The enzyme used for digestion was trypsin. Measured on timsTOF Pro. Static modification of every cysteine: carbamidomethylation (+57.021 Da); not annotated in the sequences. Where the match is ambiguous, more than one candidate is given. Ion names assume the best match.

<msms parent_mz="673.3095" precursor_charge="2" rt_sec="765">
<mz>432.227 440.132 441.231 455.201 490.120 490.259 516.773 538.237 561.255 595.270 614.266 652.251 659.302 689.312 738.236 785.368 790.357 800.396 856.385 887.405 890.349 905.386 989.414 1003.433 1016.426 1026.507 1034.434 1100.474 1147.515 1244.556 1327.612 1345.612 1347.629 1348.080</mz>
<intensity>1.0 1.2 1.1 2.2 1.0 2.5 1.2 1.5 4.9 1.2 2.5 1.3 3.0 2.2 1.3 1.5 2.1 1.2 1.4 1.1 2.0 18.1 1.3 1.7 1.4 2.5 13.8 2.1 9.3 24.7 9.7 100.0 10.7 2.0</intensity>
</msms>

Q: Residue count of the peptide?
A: The peptide is 12 residues long.

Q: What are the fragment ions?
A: 561.255 y5; 689.312 y6 +Q; 790.357 y7 +T; 905.386 y8 +D; 1034.434 y9 +E; 1147.515 y10 +L; 1244.556 y11 +P; 441.231 b4; 785.368 b7 +DTQ; 856.385 b8 +A; 1100.474 b10 +ED; 1016.426 y9-H2O; 614.266 y11-NH3^2+; 538.237 b5-H2O; 1345.612 parent

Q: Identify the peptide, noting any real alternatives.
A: TPLEDTQAEDAR
How sure: very strong
Other possibilities: n/a

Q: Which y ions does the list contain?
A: y5, y6, y7, y8, y9, y10 and y11.

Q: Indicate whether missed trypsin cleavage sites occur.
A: Zero.

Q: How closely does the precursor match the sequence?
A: Since the calculated m/z is 673.3151, the error works out to -8.4 ppm.